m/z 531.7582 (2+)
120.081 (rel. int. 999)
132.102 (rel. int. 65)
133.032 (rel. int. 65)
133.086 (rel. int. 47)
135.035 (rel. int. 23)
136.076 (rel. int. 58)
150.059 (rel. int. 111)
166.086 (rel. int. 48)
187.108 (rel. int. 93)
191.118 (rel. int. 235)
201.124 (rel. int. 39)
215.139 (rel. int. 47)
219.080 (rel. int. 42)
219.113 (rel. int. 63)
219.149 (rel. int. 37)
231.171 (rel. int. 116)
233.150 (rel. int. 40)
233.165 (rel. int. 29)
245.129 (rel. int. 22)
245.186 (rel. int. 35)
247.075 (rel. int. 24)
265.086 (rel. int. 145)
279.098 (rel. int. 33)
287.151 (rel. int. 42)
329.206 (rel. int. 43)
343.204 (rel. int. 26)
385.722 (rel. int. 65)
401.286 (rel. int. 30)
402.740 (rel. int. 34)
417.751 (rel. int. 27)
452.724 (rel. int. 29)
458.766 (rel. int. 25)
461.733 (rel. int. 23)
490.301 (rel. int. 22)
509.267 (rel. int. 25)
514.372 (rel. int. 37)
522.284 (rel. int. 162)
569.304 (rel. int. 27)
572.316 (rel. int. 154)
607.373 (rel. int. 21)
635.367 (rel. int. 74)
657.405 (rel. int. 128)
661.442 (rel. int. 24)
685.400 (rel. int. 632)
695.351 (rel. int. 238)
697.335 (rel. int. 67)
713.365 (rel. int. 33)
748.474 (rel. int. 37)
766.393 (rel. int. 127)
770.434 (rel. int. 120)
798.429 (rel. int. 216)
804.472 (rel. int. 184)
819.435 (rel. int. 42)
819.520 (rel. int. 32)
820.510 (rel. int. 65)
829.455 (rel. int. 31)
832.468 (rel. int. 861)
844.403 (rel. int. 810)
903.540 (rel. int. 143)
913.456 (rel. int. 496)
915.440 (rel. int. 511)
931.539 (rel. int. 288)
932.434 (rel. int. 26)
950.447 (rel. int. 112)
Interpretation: FAFRIYDM (near certain)
Molecular formula: C51H71N11O12S
Monoisotopic mass: 1061.5004 Da
Precursor error: +1.3 ppm
Backbone bonds with an ion: 7 of 7
Source protein: Calcineurin subunit B type 1 (PPP3R1, P63098)
Location: 94-101
Order not fixed by the main ion series: none
Assigned peaks:
m/z 150.059: y1
m/z 265.086: y2
m/z 697.335: y5
m/z 844.403: y6
m/z 915.440: y7
m/z 219.113: b2
m/z 522.284: b4
m/z 635.367: b5
m/z 798.429: b6
m/z 913.456: b7
m/z 247.075: y2-H2O
m/z 191.118: a2
m/z 607.373: a5
m/z 770.434: a6
m/z 279.098: internal YD
m/z 120.081: imm. F
m/z 136.076: imm. Y

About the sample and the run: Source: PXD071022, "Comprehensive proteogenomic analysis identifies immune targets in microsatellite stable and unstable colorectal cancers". Sample origin: Homo sapiens. The sample: material: primary tumor tissue (colon); clinical group: colorectal adenocarcinoma; extract: HLA class I peptides (W6/32 immunoprecipitation). Protease: none. Data acquired on Orbitrap Ascend.